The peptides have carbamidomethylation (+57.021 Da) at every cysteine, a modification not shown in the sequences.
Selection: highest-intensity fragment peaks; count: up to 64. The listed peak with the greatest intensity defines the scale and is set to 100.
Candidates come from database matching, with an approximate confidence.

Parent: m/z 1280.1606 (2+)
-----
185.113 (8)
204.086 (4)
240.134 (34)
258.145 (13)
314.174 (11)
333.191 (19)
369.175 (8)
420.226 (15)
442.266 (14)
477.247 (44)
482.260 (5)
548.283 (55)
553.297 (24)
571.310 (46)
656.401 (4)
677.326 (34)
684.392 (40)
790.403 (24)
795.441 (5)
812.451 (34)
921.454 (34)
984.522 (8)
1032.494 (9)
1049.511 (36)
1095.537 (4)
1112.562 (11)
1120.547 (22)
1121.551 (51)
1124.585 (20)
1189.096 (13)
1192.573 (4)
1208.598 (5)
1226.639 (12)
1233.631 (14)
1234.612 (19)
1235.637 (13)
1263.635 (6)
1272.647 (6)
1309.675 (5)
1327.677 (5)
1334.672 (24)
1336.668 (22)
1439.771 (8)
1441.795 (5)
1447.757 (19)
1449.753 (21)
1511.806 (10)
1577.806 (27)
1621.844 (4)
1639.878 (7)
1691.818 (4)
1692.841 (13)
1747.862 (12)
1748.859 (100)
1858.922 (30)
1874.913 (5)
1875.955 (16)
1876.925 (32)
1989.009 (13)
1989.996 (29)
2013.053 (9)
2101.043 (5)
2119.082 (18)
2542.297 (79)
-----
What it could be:
#1 ALEKELQGNELTLAQMLEAGSWK, probability 99%
Molecular formula: C112H183N29O37S; Monoisotopic mass: 2558.3050 Da; Precursor mass error: +0.6 ppm; Matched intensity: 56%; Backbone bonds with an ion: 17 of 22; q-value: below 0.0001; Neutral mass: 2558.307 Da
Peak annotations:
m/z 333.191: y2
m/z 420.226: y3
m/z 477.247: y4
m/z 548.283: y5
m/z 677.326: y6
m/z 790.403: y7
m/z 921.454: y8
m/z 1049.511: y9
m/z 1120.547: y10
m/z 1233.631: y11
m/z 1334.672: y12
m/z 1447.757: y13
m/z 1747.862: y16
m/z 1989.009: y18
m/z 314.174: b3
m/z 442.266: b4
m/z 571.310: b5
m/z 684.392: b6
m/z 812.451: b7
m/z 1112.562: b10
m/z 1439.771: b13
m/z 1032.494: y9-NH3
m/z 1858.922: y17-NH3
m/z 2101.043: y19-NH3
m/z 1235.637: y22-H2O++
m/z 553.297: b5-H2O
m/z 1095.537: b10-NH3
m/z 1309.675: b12-NH3
m/z 1621.844: b15-NH3
m/z 656.401: a6
m/z 240.134: int. EK-H2O
m/z 258.145: int. EK
m/z 1989.996: y18 isotope

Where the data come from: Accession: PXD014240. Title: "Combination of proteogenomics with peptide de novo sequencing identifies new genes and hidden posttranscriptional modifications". Biological source: Sordaria macrospora. Experimental condition: strain: R19027 (wild type); genotype: wild type; genome: PRJNA391581; material: mycelium; time: 7 days; medium: BMM liquid medium; method: trypsin digestion, pH 8. Protein cleavage by trypsin.